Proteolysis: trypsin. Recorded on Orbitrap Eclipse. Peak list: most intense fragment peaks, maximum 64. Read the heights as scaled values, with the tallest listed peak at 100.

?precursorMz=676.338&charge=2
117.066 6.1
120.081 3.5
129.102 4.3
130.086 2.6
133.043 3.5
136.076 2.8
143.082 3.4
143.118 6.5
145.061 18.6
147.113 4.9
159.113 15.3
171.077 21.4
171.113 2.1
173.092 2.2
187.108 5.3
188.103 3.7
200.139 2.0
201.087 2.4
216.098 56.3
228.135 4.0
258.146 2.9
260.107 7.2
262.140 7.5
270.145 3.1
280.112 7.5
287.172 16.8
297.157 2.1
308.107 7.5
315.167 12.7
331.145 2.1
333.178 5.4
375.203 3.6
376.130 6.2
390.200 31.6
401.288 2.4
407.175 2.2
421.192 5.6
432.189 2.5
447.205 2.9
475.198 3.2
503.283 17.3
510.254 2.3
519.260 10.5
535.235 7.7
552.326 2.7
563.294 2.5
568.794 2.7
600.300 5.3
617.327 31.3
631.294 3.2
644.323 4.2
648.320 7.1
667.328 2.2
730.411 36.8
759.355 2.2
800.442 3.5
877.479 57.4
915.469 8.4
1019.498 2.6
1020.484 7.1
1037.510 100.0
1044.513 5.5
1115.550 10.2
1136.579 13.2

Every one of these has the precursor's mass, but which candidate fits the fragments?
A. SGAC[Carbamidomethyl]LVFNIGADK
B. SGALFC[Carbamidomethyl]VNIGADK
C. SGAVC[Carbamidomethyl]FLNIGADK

The peptide is SGAVC[Carbamidomethyl]FLNIGADK (C). Per candidate, the matched b and y ions number 12 for A, 11 for B and 17 for C.

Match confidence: high, 99%
Peak labels: 117.066 a_2 | 120.081 immonium F | 129.102 y_1-H2O | 130.086 y_1-NH3 | 133.043 immonium C(cam) | 143.118 int AV-CO | 145.061 b_2 | 147.113 y_1 | 171.113 int AV | 188.103 a_3 | 200.139 int LN-CO | 216.098 b_3 | 228.135 int LN | 260.107 int VC[Carbamidomethyl] | 262.140 y_2 | 280.112 int C[Carbamidomethyl]F-CO | 287.172 a_4 | 297.157 b_4-H2O | 308.107 int C[Carbamidomethyl]F | 315.167 b_4 | 331.145 int AVC[Carbamidomethyl] | 333.178 y_3 | 375.203 int FLN | 390.200 y_4 | 407.175 int VC[Carbamidomethyl]F | 421.192 int C[Carbamidomethyl]FL | 447.205 a_5 | 475.198 b_5 | 503.283 y_5 | 510.254 y_9-H2O^2 | 519.260 y_9^2 | 535.235 int C[Carbamidomethyl]FLN | 568.794 y_10^2 | 600.300 y_6-NH3 | 617.327 y_6 | 667.328 precursor-H2O^2 | 730.411 y_7 | 877.479 y_8 | 1019.498 b_10 | 1020.484 y_9-NH3 | 1037.510 y_9 | 1136.579 y_10